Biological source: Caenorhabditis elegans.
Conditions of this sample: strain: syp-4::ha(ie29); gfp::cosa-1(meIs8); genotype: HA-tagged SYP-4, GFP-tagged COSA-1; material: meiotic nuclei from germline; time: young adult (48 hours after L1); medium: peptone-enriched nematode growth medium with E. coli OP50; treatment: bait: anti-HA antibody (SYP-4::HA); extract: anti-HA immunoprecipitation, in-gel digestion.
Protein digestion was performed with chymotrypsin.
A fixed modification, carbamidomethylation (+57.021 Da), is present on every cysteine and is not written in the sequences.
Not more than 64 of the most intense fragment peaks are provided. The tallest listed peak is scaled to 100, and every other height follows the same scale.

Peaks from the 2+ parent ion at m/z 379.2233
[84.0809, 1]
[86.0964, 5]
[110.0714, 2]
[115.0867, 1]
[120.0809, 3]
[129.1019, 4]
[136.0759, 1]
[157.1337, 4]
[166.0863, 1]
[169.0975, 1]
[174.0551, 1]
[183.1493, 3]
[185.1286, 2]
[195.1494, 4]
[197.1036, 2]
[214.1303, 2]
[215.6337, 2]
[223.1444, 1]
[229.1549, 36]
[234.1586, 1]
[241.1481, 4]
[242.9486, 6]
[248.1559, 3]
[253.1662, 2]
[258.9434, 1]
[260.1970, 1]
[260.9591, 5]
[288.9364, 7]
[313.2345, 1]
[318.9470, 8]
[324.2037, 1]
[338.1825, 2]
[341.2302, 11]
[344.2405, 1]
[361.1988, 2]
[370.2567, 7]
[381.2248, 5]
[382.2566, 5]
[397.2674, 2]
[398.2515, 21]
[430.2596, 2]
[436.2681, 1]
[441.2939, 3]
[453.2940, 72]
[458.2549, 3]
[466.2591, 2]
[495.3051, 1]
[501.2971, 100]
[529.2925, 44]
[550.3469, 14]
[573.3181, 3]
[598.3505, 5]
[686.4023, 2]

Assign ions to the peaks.
229.15 y2+, 573.32 y5+, 686.40 y6+, 185.13 b2+, 341.23 b3+, 398.25 b4+, 529.29 b5+, 324.20 b3-NH3+, 381.22 b4-NH3+, 157.13 a2+, 313.23 a3+, 370.26 a4+, 501.30 a5+, 458.25 LRGM internal, 86.10 imm(L/I)

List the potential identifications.
ALRGMPL
Posterior probability: 0.99

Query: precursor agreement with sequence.
Against the calculated m/z of 379.2231, the error is +0.5 ppm.

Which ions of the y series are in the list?
y2, y5 and y6.

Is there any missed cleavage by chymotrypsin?
The count is 1, after L2.